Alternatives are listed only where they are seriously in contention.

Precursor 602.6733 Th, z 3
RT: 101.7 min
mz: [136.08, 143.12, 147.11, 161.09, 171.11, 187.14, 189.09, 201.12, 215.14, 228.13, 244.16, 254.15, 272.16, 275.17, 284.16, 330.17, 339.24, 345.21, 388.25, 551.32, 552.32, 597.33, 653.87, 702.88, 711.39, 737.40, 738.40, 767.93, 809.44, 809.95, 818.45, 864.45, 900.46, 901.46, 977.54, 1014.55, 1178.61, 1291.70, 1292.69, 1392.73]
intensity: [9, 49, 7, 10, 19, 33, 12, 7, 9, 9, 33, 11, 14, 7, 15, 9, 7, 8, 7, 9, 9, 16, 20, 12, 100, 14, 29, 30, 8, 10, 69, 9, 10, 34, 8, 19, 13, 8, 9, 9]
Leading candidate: TGLLDLARGLIEKNVR + a potassium ion in place of a proton (+37.956 Da) (site open)
Certainty: 0.40
Precursor neutral mass: 1804.998 Da
Peaks accounted for: a3 at 244.16 | b3-H2O at 254.15 | b3 at 272.16 | y10 2+ at 597.33 | y11 2+ at 653.87 | y12 2+ at 711.39 | y13 2+ at 767.93

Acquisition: Sample details: organism: Saccharomyces cerevisiae. The enzyme used for digestion was trypsin. Ions fragmented via HCD.